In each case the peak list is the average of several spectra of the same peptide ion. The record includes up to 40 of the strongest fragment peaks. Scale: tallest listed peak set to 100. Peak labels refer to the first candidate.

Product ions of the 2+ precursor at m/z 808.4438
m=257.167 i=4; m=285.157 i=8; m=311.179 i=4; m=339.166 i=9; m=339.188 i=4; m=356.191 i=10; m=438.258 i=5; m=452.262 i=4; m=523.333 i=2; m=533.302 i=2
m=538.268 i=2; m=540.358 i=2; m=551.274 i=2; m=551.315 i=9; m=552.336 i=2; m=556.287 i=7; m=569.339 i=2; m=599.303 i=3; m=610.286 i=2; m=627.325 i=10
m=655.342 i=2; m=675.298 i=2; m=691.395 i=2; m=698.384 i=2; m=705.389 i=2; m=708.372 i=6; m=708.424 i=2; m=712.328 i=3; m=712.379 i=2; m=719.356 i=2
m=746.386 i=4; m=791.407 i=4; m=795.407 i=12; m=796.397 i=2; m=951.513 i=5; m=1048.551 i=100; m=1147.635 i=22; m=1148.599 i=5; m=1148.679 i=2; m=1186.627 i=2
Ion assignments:
- y(6)+, 708.372
- y(7)+, 795.407
- y(9)+, 951.513
- y(10)+, 1048.551
- y(11)+, 1147.635
- b(4)+, 356.191
- y(2)-H2O+, 257.167
- b(4)-NH3+, 339.166
- b(5)-NH3+, 452.262
- b(6)-NH3+, 551.315
- b(8)-NH3+, 705.389
- int(NGL), 285.157
- y(7)+ isotope, 796.397
Peptide call: IANGLVPGVSSQAFQK
Assignment confidence: 0.90
Stretches of unproven order: I1-G4, G8-V9, S11-K16

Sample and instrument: The origin of the sample is Zea mays. Acquired with CID fragmentation.